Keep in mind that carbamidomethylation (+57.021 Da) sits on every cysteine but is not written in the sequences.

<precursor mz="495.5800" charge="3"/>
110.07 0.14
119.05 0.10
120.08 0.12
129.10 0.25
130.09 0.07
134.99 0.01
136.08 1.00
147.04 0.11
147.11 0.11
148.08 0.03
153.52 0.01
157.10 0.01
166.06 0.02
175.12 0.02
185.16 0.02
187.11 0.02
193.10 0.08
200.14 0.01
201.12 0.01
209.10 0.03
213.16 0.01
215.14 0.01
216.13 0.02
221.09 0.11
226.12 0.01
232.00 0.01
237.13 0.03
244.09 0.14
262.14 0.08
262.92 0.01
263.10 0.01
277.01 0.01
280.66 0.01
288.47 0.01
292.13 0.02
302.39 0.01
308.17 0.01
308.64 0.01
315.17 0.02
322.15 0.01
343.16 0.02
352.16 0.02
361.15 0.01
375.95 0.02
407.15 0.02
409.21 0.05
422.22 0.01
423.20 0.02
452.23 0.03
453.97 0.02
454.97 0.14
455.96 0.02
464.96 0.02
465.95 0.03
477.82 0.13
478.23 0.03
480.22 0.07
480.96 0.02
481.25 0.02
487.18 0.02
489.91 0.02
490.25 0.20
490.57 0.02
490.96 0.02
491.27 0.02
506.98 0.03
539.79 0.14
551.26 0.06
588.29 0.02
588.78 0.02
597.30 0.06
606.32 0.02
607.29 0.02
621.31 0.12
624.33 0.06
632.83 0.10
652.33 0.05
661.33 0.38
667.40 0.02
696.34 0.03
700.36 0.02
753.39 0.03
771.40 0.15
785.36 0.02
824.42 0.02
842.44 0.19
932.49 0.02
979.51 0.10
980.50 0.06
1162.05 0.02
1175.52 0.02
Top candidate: YGADVHAFSKFDK (99%)
Modified residues: none | Molecular formula: C69H97N17O20 | Theoretical neutral mass: 1483.7096 Da | Precursor mass error: +5.8 ppm | Bonds covered: 11 of 12 | From protein: GA-binding protein subunit beta-2 (GABPB2, Q8TAK5) | Precursor neutral mass: 1483.718 Da | Stretches of unproven order: S9-K10
Fragment ions: 136.08 (Y immonium) | 661.33 (y12++) | 129.10 (y1-H2O) | 490.25 (y8++) | 842.44 (y7) | 771.40 (y6) | 539.79 (y9++) | 244.09 (int(GAD)) | 110.07 (H immonium) | 120.08 (F immonium) | 221.09 (b2) | 147.11 (y1) | 193.10 (a2) | 262.14 (y2) | 130.09 (y1-NH3) | 624.33 (y5) | 597.30 (y10++) | 652.33 (y12-H2O++) | 409.21 (y3) | 209.10 (int(HA)) | 237.13 (int(VH)) | 753.39 (y6-H2O) | 481.25 (y8-H2O++) | 216.13 (int(SK)) | 824.42 (y7-H2O) | 292.13 (b3) | 489.91 (precursor-NH3+++) | 606.32 (y5-H2O) | 407.15 (b4) | 423.20 (int(ADVH)) | 343.16 (int(GADV)) | 352.16 (int(DVH)) | 322.15 (b6++) | 308.17 (int(VHA)) | 263.10 (int(FD))

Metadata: Species of origin: Homo sapiens. Proteolysis: trypsin. Fragmentation = HCD.